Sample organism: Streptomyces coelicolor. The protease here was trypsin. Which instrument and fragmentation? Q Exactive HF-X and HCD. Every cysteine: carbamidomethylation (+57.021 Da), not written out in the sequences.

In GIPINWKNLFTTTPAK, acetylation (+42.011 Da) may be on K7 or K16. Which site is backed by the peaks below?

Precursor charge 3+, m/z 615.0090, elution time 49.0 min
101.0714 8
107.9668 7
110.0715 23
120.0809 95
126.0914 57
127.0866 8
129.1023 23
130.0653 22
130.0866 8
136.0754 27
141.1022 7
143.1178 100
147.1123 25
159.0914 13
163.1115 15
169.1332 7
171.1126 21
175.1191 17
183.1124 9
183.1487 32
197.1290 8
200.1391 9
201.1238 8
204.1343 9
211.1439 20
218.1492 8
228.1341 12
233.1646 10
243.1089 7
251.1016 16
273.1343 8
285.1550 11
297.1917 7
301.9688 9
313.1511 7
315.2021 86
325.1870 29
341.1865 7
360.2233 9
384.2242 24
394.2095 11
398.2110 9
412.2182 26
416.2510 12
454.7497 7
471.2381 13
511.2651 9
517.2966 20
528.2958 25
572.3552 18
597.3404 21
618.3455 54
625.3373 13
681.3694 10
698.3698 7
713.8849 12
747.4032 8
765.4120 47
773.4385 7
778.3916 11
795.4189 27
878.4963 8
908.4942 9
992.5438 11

Agreement with y3 at 315.2021, y6 at 618.3455 and y7 at 765.4120 is found for K7 but not for K16. The modification is on K7: GIPINWK(ac)NLFTTTPAK.

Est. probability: 99%
Fragment ions: 147.1123 is y1, 218.1492 is y2, 315.2021 is y3, 416.2510 is y4, 517.2966 is y5, 618.3455 is y6, 765.4120 is y7, 878.4963 is y8, 992.5438 is y9, 171.1126 is b2, 681.3694 is b6, 129.1023 is y1-H2O, 130.0866 is y1-NH3, 200.1391 is y2-H2O, 201.1238 is y2-NH3, 297.1917 is y3-H2O, 747.4032 is y7-H2O, 143.1178 is a2, 183.1487 is internal IP-CO, 211.1439 is internal IP, 228.1341 is internal IN, 285.1550 is internal K(ac)N, 325.1870 is internal PIN, 511.2651 is internal PINW, 795.4189 is internal PINWK(ac)N, 120.0809 is Imm-F, 126.0914 is Imm-K(ac)-NH3, 159.0914 is Imm-W